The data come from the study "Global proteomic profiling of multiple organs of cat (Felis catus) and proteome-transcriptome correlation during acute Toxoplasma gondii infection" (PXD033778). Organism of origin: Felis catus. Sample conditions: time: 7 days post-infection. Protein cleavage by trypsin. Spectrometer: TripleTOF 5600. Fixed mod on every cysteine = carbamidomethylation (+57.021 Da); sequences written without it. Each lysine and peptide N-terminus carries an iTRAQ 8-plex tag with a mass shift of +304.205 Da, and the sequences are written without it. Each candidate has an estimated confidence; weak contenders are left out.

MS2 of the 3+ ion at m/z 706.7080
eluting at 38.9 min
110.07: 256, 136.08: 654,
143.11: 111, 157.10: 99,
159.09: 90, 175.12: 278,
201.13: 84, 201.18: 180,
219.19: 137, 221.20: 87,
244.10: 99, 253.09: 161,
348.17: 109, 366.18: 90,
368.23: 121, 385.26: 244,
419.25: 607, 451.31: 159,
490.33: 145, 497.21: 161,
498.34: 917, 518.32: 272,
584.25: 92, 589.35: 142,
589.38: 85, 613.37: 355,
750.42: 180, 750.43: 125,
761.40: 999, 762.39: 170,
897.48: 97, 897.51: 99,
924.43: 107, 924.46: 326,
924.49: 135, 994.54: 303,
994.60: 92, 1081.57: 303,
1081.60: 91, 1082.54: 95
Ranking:
- NVAGDYISPFHDIPLR: 0.99
Chemical formula: C90[13C]7H148N25[15N]O27 | Theoretical neutral mass: 2117.1212 Da | Precursor error: -9.0 ppm | Explained intensity: 73% | Cleavages seen: 13 of 15 | Protein: inorganic diphosphatase (PPA2, A0ABI7ZF46) | Residues: 60-75 | Protein's organism: Felis catus | Order not fixed by the main ion series: G4-D5, P14-L15
Peaks accounted for:
110.07: 256 (H immonium), 136.08: 654 (Y immonium),
143.11: 111 (?), 157.10: 99 (?),
159.09: 90 (?), 175.12: 278 (y1),
201.13: 84 (?), 201.18: 180 (?),
219.19: 137 (?), 221.20: 87 (?),
244.10: 99 (?), 253.09: 161 (int. HD),
348.17: 109 (?), 366.18: 90 (?),
368.23: 121 (y3-NH3), 385.26: 244 (y3),
419.25: 607 (b1), 451.31: 159 (?),
490.33: 145 (a2), 497.21: 161 (int. PFHD),
498.34: 917 (y4), 518.32: 272 (b2),
584.25: 92 (?), 589.35: 142 (b3),
589.38: 85 (?), 613.37: 355 (y5),
750.42: 180 (?), 750.43: 125 (y6),
761.40: 999 (b5), 762.39: 170 (?),
897.48: 97 (y7), 897.51: 99 (?),
924.43: 107 (?), 924.46: 326 (b6),
924.49: 135 (?), 994.54: 303 (y8),
994.60: 92 (?), 1081.57: 303 (y9),
1081.60: 91 (?), 1082.54: 95 (?)